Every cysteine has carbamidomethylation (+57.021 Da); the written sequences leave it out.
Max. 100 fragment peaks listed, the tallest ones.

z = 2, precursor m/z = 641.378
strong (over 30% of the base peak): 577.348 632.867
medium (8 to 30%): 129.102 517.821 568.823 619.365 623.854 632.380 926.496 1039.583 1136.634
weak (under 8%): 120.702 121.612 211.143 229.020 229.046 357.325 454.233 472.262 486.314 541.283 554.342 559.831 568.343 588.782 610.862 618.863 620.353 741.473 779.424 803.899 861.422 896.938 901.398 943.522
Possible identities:
  KPLFVRHRTQ [confident]
Elemental formula: C58H96N20O13
Theoretical neutral mass: 1280.7466 Da
Explained intensity: 61%
Cleavages seen: 5 of 9
Stretches of unproven order: K1-L3, V5-R6, H7-R8
Fragment ions: internal-PL 211.143, y7++ 472.262, b4 486.314, b8++ 517.821, y4 541.283, b9-NH3++ 559.831, b9++ 568.343, y9-NH3++ 568.823, prec-H2O++ 632.380, prec-NH3++ 632.867, b6 741.473, y6-NH3 779.424, y7-NH3 926.496, y7 943.522, y8-NH3 1039.583, y9-NH3 1136.634

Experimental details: The sample was prepared from Homo sapiens. Sample details: material: frontal cortex; clinical group: Alzheimer's disease. The enzyme used for digestion was Lys-N. Note that the data were acquired on Orbitrap Eclipse with HCD fragmentation.